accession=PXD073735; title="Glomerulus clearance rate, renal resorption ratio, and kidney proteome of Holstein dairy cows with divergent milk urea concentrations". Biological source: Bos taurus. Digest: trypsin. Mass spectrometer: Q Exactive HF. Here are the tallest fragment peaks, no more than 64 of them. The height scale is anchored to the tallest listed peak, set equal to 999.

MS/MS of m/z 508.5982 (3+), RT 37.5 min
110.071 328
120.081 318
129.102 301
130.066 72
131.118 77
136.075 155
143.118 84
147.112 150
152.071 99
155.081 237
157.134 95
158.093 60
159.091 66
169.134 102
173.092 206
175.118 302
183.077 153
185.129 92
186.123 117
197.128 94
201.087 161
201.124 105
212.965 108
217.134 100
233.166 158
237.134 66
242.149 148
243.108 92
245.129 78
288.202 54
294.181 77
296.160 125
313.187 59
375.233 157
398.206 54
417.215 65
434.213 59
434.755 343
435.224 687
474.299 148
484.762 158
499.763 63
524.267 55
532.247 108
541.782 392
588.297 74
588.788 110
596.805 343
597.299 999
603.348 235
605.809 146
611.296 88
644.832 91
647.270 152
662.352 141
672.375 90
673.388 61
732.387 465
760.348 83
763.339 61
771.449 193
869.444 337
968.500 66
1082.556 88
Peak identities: y1 +R 175.118 | y2 +L 288.202 | y3 +S 375.233 | y4 +V 474.299 | y5 +E 603.348 | y6 +E 732.387 | y7 +H 869.444 | y7^2 435.224 | y8^2 +V 484.762 | y9 +N 1082.556 | y9^2 541.782 | y10^2 +Q 605.809 | y11^2 +L 662.352 | b2 +EA 201.087 | y1-NH3 158.093 | y10-H2O^2 596.805 | y10-NH3^2 597.299 | b2-H2O 183.077 | b3-H2O 296.160 | a2 173.092 | int AL-CO 157.134 | int AL 185.129 | int SL 201.124 | int VH 237.134 | int LQ 242.149 | int QN 243.108 | int ALQ 313.187 | imm H 110.071
What it could be:
#1 EALQNVHEEVSLR: 99%
Modifications: none; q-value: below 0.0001; Organism: Bos taurus; Observed mass: 1522.773 Da